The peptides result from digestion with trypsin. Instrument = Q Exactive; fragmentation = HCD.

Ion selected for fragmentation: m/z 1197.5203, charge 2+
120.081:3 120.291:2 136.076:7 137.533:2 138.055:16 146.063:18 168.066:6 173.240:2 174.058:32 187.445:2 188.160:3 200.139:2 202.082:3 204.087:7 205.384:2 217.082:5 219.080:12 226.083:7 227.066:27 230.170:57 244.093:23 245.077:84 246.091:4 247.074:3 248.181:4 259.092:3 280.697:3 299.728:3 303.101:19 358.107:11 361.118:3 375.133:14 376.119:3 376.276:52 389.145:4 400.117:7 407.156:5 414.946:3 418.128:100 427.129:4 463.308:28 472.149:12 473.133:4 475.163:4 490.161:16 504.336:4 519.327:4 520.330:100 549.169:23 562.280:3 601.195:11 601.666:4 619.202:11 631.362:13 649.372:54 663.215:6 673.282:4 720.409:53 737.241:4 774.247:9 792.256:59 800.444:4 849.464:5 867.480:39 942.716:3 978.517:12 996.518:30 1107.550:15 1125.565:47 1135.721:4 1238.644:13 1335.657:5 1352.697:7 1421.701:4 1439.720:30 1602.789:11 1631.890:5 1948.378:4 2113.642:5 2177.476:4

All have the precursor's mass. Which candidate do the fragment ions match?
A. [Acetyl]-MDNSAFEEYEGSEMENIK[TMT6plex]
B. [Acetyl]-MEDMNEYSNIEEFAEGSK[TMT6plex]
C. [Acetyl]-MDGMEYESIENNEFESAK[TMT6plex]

The answer is B.

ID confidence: firm, 99%
Matched peaks: 120.081 immonium F, 136.076 immonium Y, 146.063 a1, 174.058 b1, 202.082 internal-SN, 217.082 internal-ED-CO, 219.080 internal-DM-CO, 226.083 internal-NE-H2O, 227.066 internal-ED-H2O, 230.170 cleaved tag, 244.093 internal-NE, 245.077 internal-ED, 246.091 internal-MN, 247.074 internal-DM, 259.092 internal-EE, 303.101 b2, 358.107 internal-EDM-H2O, 361.118 internal-DMN, 375.133 internal-MNE, 376.119 internal-EDM, 376.276 y1, 389.145 internal-NEY-H2O, 400.117 b3-H2O, 407.156 internal-NEY, 418.128 b3, 463.308 y2, 490.161 internal-EDMN, 520.330 y3, 549.169 b4, 631.362 y4-H2O, 649.372 y4, 663.215 b5, 720.409 y5, 774.247 b6-H2O, 792.256 b6, 849.464 y6-H2O, 867.480 y6, 978.517 y7-H2O, 996.518 y7, 1107.550 y8-H2O, 1125.565 y8, 1238.644 y9, 1335.657 y10-NH3, 1352.697 y10, 1421.701 y11-H2O, 1439.720 y11, 1602.789 y12